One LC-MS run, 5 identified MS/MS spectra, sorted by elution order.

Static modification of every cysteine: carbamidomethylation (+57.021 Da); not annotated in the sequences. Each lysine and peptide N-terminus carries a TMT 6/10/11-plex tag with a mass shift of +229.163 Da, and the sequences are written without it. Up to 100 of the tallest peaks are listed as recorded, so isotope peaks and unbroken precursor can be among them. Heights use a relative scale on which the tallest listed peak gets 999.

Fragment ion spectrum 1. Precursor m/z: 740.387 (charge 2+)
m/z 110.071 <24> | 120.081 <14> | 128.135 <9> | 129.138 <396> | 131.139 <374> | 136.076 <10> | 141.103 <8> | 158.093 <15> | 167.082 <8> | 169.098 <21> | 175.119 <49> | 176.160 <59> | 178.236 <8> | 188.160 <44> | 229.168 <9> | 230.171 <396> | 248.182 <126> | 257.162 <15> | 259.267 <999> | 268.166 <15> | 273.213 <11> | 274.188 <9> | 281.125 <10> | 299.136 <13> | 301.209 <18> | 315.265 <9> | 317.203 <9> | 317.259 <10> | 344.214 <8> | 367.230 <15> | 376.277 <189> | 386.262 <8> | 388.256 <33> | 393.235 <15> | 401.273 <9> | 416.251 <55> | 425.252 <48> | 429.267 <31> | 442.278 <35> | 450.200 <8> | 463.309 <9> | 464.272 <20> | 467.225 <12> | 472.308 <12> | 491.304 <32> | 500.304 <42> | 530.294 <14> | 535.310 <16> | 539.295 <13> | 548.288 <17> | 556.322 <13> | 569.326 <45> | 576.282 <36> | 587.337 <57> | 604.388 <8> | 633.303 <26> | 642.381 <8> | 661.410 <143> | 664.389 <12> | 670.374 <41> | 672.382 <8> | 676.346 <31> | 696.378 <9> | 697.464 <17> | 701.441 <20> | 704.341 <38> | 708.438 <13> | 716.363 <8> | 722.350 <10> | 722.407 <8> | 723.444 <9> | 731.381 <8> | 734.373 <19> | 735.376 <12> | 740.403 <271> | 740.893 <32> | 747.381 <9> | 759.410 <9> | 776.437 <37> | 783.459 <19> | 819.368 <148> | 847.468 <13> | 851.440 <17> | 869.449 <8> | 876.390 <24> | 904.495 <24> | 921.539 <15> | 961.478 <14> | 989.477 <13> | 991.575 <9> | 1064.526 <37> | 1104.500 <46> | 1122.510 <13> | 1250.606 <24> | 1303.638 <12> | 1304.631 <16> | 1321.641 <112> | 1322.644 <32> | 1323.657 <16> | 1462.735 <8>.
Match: WCGAN[Deamidated]GIDK
Chance of being right: 0.99
Modifications: deamidation on N5
Explained intensity: 44%
Protein match: Thiol peroxidase (tpx, P80864)
Labelled peaks: cleaved tag at 230.17, reporter ion at 129.14, reporter ion at 131.14, y1+ at 376.28, b5+ at 819.37, y4+ at 661.41, b1+ at 416.25, b8+ at 1104.50, b4+ at 704.34, y8+ at 1064.53, y5+ at 776.44, b2+ at 576.28, a1+ at 388.26, y2+ at 491.30, a4+ at 676.35, b3+ at 633.30, b6+ at 876.39, y7+ at 904.50, a2+ at 548.29, a7+ at 961.48, y6+ at 847.47, b7+ at 989.48, y5-NH3+ at 759.41, reporter ion at 128.14, y3+ at 604.39, parent-H2O++ at 731.38

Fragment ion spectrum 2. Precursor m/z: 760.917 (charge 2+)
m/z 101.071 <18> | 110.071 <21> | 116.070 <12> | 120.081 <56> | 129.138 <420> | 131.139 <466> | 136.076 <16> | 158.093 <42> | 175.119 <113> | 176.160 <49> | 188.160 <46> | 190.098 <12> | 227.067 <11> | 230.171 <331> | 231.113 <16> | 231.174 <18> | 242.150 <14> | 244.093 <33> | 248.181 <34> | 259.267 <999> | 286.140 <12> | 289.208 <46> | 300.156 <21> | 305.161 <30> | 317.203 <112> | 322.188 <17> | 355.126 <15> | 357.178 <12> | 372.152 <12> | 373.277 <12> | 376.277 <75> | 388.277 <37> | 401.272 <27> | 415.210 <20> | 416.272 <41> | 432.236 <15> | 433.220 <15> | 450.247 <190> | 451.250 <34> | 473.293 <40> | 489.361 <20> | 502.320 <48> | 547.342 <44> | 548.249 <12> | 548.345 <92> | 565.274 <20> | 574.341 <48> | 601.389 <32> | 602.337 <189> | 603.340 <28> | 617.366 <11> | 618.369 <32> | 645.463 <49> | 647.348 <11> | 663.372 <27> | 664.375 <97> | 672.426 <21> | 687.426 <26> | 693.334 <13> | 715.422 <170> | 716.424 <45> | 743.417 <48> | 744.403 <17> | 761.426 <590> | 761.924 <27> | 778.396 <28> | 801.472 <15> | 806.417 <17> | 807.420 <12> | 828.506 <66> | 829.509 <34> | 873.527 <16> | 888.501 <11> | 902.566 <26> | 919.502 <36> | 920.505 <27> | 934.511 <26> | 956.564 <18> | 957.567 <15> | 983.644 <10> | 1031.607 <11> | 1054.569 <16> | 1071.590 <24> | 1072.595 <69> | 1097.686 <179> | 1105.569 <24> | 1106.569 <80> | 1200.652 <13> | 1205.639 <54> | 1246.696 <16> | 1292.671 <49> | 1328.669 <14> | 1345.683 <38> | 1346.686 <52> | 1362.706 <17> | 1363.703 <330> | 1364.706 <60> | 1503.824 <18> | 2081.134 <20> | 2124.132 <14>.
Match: SVGELLQN[Deamidated]QFR
Chance of being right: 0.99
Modifications: deamidation on N8
Explained intensity: 44%
Protein match: DNA-directed RNA polymerase subunit beta (rpoB, P37870)
Labelled peaks: reporter ion at 131.14, reporter ion at 129.14, cleaved tag at 230.17, y3+ at 450.25, b4+ at 602.34, b5+ at 715.42, y1+ at 175.12, b1+ at 317.20, b6+ at 828.51, imm F at 120.08, a4+ at 574.34, a1+ at 289.21, b5+ isotope at 716.42, y1-NH3+ at 158.09, b2+ at 416.27, b3+ at 473.29, a2+ at 388.28, y7+ at 919.50, y3+ isotope at 451.25, b6+ isotope at 829.51, y2-NH3+ at 305.16, b4+ isotope at 603.34, y7+ isotope at 920.51, a5+ at 687.43, b8+ at 1071.59, y9+ at 1105.57, GEL internal at 300.16, y4+ at 565.27, cleaved tag isotope at 231.17, imm Q at 101.07, b7+ at 956.56, y2+ at 322.19, y6+ at 806.42, b8-NH3+ at 1054.57, b7+ isotope at 957.57, y3-NH3+ at 433.22, y3-H2O+ at 432.24, y5+ at 693.33, y6+ isotope at 807.42, LQN[Deamidated] internal at 357.18, y4-NH3+ at 548.25, VGE internal at 286.14, QN[Deamidated]Q internal at 372.15

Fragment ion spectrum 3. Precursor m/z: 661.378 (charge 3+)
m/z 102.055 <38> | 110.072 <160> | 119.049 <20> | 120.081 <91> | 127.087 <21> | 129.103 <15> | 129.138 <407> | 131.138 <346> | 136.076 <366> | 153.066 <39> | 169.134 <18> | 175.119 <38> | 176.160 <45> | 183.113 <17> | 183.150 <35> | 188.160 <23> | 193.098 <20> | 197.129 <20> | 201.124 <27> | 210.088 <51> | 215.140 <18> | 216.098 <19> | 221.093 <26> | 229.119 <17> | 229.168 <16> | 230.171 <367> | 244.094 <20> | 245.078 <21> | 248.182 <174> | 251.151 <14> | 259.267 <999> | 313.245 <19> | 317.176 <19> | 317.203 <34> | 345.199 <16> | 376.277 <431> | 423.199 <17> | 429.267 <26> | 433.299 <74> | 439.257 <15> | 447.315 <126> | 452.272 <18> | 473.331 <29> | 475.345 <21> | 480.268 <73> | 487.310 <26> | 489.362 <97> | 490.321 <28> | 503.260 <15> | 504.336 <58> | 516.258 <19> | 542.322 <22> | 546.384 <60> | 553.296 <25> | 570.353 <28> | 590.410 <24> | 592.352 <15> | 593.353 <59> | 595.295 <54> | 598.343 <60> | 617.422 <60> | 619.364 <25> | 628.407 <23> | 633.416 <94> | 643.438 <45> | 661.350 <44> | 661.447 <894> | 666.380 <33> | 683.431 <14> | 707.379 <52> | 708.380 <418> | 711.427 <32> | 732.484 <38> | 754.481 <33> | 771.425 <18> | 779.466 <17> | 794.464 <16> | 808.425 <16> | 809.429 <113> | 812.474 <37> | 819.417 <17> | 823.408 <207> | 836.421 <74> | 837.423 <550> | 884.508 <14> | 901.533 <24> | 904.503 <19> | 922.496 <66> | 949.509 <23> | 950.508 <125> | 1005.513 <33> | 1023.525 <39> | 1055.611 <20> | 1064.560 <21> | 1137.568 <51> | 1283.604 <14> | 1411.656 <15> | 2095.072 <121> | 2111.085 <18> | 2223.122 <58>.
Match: DSYLN[Deamidated]VTNIVSVAK
Chance of being right: 0.99
Modifications: deamidation on N5
Explained intensity: 36%
Protein match: Biotin carboxylase 1 (accC1, P49787)
Labelled peaks: y1+ at 376.28, b4+ at 708.38, reporter ion at 129.14, cleaved tag at 230.17, imm Y at 136.08, reporter ion at 131.14, b5+ at 823.41, y2+ at 447.32, y4+ at 633.42, y3+ at 546.38, b3+ at 595.30, b8+ at 1137.57, b7+ at 1023.53, y5+ at 732.48, a1+ at 317.20, b7-H2O+ at 1005.51, b1+ at 345.20

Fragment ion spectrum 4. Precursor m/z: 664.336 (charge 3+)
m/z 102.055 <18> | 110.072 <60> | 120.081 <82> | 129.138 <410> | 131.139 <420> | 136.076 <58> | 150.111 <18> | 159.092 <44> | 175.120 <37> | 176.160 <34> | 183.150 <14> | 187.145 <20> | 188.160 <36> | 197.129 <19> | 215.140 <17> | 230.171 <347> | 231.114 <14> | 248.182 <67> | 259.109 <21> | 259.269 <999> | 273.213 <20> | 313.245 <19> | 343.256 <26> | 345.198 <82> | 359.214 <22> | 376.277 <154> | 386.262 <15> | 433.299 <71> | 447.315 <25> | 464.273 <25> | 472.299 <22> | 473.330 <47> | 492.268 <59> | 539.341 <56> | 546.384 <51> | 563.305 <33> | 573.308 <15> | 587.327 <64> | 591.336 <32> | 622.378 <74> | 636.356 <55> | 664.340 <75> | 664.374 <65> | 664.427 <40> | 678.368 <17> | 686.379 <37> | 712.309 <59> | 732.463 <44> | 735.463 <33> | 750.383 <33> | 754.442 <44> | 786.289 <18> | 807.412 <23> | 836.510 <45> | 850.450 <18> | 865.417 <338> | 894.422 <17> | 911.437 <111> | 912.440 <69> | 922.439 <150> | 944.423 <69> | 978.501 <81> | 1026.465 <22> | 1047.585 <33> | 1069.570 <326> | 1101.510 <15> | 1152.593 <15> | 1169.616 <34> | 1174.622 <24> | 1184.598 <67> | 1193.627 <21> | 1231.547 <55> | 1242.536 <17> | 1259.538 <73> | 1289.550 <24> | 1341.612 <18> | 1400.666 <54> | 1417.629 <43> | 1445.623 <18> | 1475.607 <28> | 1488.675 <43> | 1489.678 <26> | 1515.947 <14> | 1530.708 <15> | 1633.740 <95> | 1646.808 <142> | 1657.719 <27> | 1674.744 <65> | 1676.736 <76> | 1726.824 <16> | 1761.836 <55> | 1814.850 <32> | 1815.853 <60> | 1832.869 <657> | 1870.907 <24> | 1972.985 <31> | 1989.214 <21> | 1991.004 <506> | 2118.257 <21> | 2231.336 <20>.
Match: DFVSEDWEWIGK with a sodium ion in place of a proton (+21.982 Da); the site is not settled
Chance of being right: 0.90
Protein match: Putative RNA methyltransferase YpsC (ypsC, P50840)
Labelled peaks: parent+ at 1991.00, reporter ion at 131.14, reporter ion at 129.14, cleaved tag at 230.17, y6+ at 1069.57, y1+ at 376.28, b6+ at 922.44, y11+ at 1646.81, imm F at 120.08, b1+ at 345.20, parent+++ at 664.34, b8+ at 1259.54, y2+ at 433.30, y7+ at 1184.60, b2+ at 492.27, a8+ at 1231.55, y9+ at 1400.67, y3+ at 546.38, y4+ at 732.46, imm W at 159.09, a9+ at 1417.63, b3+ at 591.34, a2+ at 464.27, b5+ at 807.41, imm E at 102.06, b9+ at 1445.62, b4+ at 678.37

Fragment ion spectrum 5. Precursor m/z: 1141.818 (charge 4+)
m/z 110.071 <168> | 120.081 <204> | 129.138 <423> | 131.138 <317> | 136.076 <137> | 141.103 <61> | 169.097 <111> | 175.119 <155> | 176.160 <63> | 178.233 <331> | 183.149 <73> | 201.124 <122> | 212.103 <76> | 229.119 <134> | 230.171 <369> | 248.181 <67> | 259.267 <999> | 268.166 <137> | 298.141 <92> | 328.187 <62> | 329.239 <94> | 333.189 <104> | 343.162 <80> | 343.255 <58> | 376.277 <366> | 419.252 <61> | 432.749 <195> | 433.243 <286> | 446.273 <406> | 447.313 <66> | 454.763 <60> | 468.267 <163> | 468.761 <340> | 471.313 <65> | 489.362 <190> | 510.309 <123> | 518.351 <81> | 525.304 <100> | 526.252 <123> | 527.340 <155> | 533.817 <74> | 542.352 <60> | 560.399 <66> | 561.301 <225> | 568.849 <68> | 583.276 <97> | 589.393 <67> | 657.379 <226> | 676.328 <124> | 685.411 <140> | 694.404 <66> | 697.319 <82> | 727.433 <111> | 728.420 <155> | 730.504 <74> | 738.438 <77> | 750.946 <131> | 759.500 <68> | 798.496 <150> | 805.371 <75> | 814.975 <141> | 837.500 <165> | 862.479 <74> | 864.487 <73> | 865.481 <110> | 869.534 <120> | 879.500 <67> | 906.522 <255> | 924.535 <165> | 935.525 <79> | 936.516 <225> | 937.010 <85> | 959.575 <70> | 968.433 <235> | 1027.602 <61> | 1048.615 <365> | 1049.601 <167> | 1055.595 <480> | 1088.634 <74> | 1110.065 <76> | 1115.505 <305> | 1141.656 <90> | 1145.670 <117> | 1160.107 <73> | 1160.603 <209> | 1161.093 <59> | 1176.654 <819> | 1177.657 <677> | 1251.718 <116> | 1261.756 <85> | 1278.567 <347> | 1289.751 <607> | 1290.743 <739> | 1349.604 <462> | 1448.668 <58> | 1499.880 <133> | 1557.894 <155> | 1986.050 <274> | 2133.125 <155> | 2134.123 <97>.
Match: LQAN[Deamidated]AHAIQLPIGAEDNFEGIIDLVENVAYFYEDDLGTR
Chance of being right: 0.99
Modifications: deamidation on N4
Explained intensity: 43%
Protein match: Elongation factor G (fusA, P80868)
Labelled peaks: b10+ at 1290.74, y11+ at 1349.60, reporter ion at 129.14, y4+ at 446.27, cleaved tag at 230.17, y10+ at 1278.57, b7++ at 468.76, reporter ion at 131.14, y9+ at 1115.51, b6++ at 433.24, y8+ at 968.43, b4+ at 657.38, b7+ at 936.52, y5+ at 561.30, b20++ at 1160.60, imm F at 120.08, imm H at 110.07, b8+ at 1049.60, b13+ at 1557.89, b5+ at 728.42, y1+ at 175.12, b14++ at 814.98, imm Y at 136.08, PIG internal at 268.17, b12++ at 750.95, y6+ at 676.33, b6+ at 865.48, y3+ at 333.19, b8++ at 525.30, PIGAED internal at 583.28, VEN internal at 343.16, y7+ at 805.37, b15++ at 879.50, b11++ at 694.40, b2+ at 471.31, DLV internal at 328.19, b3+ at 542.35, b1+ at 343.26, y12+ at 1448.67

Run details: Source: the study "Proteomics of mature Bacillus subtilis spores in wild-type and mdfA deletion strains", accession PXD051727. This one is from Bacillus subtilis PY79. The study asks how metabolic differentiation during sporulation, which depends on the mdfA (yjbA) gene, affects the proteome of mature Bacillus subtilis spores. Wild-type and mdfA deletion spores were labelled with two TMT10plex tags (129C and 130N), combined, and split into eight high-pH reversed-phase fractions. The proteins had been digested by trypsin. MS used: Orbitrap Fusion.